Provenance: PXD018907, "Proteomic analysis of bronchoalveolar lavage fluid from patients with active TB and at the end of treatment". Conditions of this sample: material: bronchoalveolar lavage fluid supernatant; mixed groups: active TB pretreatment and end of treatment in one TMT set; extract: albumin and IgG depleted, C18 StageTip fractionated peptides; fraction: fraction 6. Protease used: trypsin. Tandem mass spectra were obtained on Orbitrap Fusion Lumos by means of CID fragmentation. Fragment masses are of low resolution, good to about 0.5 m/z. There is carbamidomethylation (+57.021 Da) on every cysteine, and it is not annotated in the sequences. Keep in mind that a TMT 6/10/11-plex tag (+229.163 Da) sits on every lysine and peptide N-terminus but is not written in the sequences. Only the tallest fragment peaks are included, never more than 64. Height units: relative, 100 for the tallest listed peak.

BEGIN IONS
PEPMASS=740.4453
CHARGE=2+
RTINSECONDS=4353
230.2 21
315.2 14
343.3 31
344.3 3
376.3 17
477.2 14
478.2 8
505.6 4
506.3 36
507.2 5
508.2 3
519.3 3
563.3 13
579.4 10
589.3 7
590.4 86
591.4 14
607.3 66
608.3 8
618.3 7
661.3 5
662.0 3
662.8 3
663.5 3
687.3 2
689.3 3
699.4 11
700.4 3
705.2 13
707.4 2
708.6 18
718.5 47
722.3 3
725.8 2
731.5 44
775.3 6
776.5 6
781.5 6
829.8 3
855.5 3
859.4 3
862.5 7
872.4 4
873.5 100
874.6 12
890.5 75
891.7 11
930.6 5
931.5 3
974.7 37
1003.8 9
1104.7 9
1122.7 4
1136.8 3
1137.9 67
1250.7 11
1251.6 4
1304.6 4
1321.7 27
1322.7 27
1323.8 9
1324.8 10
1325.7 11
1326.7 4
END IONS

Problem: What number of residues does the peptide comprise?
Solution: It has 9 residues.

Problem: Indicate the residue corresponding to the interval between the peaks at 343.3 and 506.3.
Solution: Peak-to-peak difference 163.0; matches tyrosine (Y), residue mass 163.1.

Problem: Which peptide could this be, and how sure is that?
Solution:
1. IYTPADLTK | confident

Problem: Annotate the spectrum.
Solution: y6 = 873.5 | y3 = 590.4 | b6 = 890.5 | y8 = 1137.9 | b3 = 607.3 | parent-H2O²⁺ = 731.5 | y7 = 974.7 | b2 = 506.3 | b1 = 343.3 | y1 = 376.3 | y2 = 477.2 | y3+i = 591.4 | a1 = 315.2 | y6+i = 874.6 | b6+i = 891.7 | a3 = 579.4 | b8 = 1104.7 | b3+i = 608.3 | a6 = 862.5 | b3-H2O = 589.3 | y5 = 776.5 | b2+i = 507.2 | b6-H2O = 872.4 | y6-H2O = 855.5

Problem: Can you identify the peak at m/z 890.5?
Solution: The signal at m/z 890.5 corresponds to b6, namely the first 6 residues (IYTPAD), charge 1+.

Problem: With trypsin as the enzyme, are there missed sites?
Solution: None were missed.

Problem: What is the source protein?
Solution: Liver carboxylesterase 1 (CES1, P23141), residues 121 to 129; the same sequence is also encoded elsewhere (other genes: 1).

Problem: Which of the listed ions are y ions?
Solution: y1, y2, y3, y5, y6, y7 and y8.